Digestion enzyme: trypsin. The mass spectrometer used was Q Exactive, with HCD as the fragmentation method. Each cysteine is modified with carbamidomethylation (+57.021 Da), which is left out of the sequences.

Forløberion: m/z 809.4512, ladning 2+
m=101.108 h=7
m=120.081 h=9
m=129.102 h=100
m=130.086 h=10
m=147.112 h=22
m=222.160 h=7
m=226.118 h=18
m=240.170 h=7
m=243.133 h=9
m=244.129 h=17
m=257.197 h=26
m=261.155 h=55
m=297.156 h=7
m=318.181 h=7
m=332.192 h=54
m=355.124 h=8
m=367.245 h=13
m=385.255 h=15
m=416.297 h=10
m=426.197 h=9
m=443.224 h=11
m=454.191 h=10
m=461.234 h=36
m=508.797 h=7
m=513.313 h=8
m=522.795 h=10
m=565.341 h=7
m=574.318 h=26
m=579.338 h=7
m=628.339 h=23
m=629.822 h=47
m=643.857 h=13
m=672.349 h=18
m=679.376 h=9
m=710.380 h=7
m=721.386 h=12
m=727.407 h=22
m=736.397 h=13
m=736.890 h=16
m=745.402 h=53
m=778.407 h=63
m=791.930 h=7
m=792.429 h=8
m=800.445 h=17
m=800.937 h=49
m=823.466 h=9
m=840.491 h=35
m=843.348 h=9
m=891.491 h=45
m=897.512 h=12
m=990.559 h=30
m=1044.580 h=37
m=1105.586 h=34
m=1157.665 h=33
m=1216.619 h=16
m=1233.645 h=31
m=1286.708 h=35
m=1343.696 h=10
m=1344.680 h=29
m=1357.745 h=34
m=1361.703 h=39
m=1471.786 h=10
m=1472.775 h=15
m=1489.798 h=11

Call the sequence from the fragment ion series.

Neutral precursor mass: 1616.888 Da, from m/z 809.4512 at charge 2+.

The y ladder begins at 19.018 (water plus a proton) and is read from the C-terminus:
y1 147.112: +128.094 = K
y2 261.155: +114.043 = N
y3 332.192: +71.037 = A
y4 461.234: +129.042 = E
y5 574.318: +113.084 = L/I
y6 721.386: +147.068 = F
y7 778.407: +57.021 = G
y8 891.491: +113.084 = L/I
y9 990.559: +99.068 = V
y10 1105.586: +115.027 = D
y11 1233.645: +128.059 = Q
y12 1361.703: +128.058 = Q
y13 1489.798: +128.095 = K
End of the y ladder to MH+: 128.10 = K

Here is the b series, read from the N-terminus and starting from a proton (1.007):
b2 257.197: +256.190 = tentatively K + K
b3 385.255: +128.058 = Q
b4 513.313: +128.058 = Q
b5 628.339: +115.026 = D
b6 727.407: +99.068 = V
b7 840.491: +113.084 = L/I
b8 897.512: +57.021 = G
b9 1044.580: +147.068 = F
b10 1157.665: +113.085 = L/I
b11 1286.708: +129.043 = E
b12 1357.745: +71.037 = A
b13 1471.786: +114.041 = N
Final b -> MH+ less water: 128.10 = K

Assigned peptide KKQQDVLGFLEANK, theoretical mass 1616.889 Da. The mass differences alone cannot distinguish L from I.

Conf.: 99%
Labelled peaks:
y1+	147.112
y2+	261.155
y3+	332.192
y4+	461.234
y5+	574.318
y6+	721.386
y7+	778.407
y8+	891.491
y9+	990.559
y10+	1105.586
y11+	1233.645
y12+	1361.703
y13+	1489.798
y13++	745.402
b2+	257.197
b3+	385.255
b4+	513.313
b5+	628.339
b6+	727.407
b7+	840.491
b8+	897.512
b9+	1044.580
b9++	522.795
b10+	1157.665
b10++	579.338
b11+	1286.708
b11++	643.857
b12+	1357.745
b12++	679.376
b13+	1471.786
b13++	736.397
y1-H2O+	129.102
y1-NH3+	130.086
y2-NH3+	244.129
y4-H2O+	443.224
y11-NH3+	1216.619
y12-H2O+	1343.696
y12-NH3+	1344.680
y12-H2O++	672.349
y13-NH3+	1472.775
y13-NH3++	736.890
b2-NH3+	240.170
b3-H2O+	367.245
b6-NH3+	710.380
b7-NH3+	823.466
a1+	101.108
parent-H2O++	800.445
parent-NH3++	800.937
LE internal	243.133
LGF internal	318.181
imm(F)	120.081